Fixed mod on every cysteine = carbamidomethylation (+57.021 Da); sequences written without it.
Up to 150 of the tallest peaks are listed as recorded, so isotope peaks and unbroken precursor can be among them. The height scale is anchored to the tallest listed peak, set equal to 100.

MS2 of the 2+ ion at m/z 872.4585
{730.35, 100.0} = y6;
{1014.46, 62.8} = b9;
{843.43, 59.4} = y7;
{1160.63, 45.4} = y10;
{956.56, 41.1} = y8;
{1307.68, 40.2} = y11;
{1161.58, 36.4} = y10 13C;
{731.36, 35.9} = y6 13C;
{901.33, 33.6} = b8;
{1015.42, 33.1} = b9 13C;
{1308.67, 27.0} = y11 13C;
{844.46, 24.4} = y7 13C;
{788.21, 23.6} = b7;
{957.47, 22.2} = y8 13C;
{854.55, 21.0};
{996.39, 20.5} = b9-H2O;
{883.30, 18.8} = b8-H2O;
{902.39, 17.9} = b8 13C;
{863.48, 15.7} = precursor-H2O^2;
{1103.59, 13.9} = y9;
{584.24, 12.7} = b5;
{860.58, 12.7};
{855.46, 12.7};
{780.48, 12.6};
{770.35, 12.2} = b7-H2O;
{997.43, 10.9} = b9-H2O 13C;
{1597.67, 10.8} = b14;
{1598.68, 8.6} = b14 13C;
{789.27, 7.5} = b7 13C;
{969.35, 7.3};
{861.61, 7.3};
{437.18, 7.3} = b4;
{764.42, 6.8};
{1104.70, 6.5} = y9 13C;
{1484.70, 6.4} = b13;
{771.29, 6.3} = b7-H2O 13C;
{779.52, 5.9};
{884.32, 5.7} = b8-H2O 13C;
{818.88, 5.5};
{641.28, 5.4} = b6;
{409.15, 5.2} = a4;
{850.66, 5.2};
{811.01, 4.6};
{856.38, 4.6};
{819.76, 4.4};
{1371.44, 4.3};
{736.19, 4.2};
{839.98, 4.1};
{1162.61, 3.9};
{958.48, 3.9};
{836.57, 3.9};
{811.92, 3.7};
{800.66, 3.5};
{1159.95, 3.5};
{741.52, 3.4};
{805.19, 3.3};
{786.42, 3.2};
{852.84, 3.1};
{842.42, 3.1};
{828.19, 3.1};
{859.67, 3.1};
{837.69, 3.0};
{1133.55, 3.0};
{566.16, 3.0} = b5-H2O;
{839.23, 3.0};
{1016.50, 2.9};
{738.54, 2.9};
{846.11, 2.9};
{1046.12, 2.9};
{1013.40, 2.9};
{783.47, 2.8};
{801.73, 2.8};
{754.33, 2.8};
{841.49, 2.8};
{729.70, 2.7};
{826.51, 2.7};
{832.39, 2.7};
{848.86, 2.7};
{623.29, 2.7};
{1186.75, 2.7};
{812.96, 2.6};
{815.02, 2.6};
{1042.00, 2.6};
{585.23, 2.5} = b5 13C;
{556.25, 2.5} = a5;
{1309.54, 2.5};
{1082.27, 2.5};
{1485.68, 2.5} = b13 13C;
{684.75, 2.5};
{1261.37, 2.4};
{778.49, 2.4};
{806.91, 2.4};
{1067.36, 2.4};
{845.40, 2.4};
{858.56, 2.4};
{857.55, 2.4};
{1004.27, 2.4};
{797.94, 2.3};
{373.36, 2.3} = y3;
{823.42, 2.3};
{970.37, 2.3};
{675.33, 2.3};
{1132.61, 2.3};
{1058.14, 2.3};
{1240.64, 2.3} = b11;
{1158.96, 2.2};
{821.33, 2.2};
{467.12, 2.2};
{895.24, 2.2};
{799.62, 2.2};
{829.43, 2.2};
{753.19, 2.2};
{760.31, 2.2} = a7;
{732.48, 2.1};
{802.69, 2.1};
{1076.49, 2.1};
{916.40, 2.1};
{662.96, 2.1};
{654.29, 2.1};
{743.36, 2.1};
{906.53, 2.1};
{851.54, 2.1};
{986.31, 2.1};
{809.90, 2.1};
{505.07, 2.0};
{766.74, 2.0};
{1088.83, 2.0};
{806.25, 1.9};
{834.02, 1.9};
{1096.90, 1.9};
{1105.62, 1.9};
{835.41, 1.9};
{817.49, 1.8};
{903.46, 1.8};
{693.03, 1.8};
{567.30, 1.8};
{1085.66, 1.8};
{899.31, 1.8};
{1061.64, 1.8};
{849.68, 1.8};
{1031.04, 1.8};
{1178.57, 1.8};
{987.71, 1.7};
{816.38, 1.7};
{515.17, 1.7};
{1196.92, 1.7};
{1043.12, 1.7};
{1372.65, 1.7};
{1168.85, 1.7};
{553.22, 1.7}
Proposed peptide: DTGYFGFLLPEMLIK
Chance of being right: 99%
Modified residues: none; Molecular formula: C84H126N16O22S; Theoretical neutral mass: 1742.8953 Da; Bond coverage: 10 of 14; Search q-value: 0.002; Source protein: Carboxypeptidase A6 (CPA6, Q8N4T0); Residues: 401-415; Species: Homo sapiens; Order not shown by the fragments: D1-Y4, P10-E11

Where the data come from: The sample material stems from Homo sapiens. Conditions of this sample: material: epiretinal membrane; clinical group: idiopathic epiretinal membrane. Proteolysis: trypsin. Acquisition: CID on Orbitrap Fusion. Expect fragment mass errors of up to 0.5 m/z.